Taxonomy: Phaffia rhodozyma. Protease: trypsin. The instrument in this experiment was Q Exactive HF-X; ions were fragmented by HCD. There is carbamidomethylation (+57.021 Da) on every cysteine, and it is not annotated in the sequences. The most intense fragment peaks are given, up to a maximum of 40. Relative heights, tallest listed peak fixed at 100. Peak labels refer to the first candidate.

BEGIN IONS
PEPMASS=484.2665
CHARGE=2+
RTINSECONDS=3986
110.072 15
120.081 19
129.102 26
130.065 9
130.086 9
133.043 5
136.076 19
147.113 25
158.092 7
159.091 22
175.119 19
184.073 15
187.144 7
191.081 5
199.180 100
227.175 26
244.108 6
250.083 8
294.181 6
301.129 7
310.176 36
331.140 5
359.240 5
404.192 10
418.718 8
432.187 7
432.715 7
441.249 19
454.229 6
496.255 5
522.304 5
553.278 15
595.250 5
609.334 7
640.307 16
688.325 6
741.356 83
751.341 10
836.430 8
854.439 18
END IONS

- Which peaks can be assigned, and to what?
  199.18 a2 | 741.36 y6 | 310.18 y2 | 227.18 b2 | 129.10 y1-H2O | 147.11 y1 | 159.09 immonium W | 136.08 immonium Y | 854.44 y7 | 640.31 y5 | 553.28 y4 | 130.09 y1-NH3 | 836.43 y7-H2O | 418.72 y7-H2O^2 | 432.19 internal TSGW | 244.11 internal GW | 496.26 y3 | 331.14 internal SGW

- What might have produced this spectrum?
  LLTSGWYK [near certain, 99%]